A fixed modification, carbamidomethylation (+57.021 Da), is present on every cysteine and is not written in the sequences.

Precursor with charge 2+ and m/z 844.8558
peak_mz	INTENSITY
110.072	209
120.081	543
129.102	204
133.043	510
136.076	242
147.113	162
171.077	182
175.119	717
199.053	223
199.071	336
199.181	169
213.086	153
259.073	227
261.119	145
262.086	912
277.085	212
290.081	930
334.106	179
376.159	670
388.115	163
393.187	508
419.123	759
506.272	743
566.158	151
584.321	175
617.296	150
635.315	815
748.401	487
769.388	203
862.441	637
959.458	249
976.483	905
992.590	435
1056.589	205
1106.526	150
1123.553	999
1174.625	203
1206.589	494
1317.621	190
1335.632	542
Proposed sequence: CEEM(+15.99)FNNLEIW(+31.99)R
Conf.: highly likely, 90%
Elemental formula: C71H105N19O25S2; Bonds covered: 10 of 11; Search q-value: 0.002; Precursor neutral mass: 1687.697 Da; Order taken from the database: C1-E2
What each peak is: y1 175.119, y2 393.187, y3 506.272, y4 635.315, y5 748.401, y6 862.441, y7 976.483, y8 1123.553, b2 290.081, b3 419.123, b4 566.158, y2-NH3 376.159, y7-NH3 959.458, y8-NH3 1106.526, y9-CH4SO 1206.589, y10-CH4SO 1335.632, a1 133.043, a2 262.086, EM(+15.99)-H2O internal 259.073, EM(+15.99) internal 277.085, Imm-F 120.081

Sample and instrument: Organisms in this study: Spodoptera frugiperda and Trichoplusia ni. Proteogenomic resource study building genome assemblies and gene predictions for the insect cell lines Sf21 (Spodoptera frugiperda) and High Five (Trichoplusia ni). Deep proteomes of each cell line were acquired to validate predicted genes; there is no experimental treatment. Experimental condition: strain: Sf21; material: cells; extract: tryptic peptides, high pH reversed-phase prefractionated; method: MaxQuant Andromeda peak list, HCD FTMS. Proteolysis was carried out with trypsin. These are deconvoluted peaks, so an ion of higher charge, the precursor included, can appear at its 1+ m/z.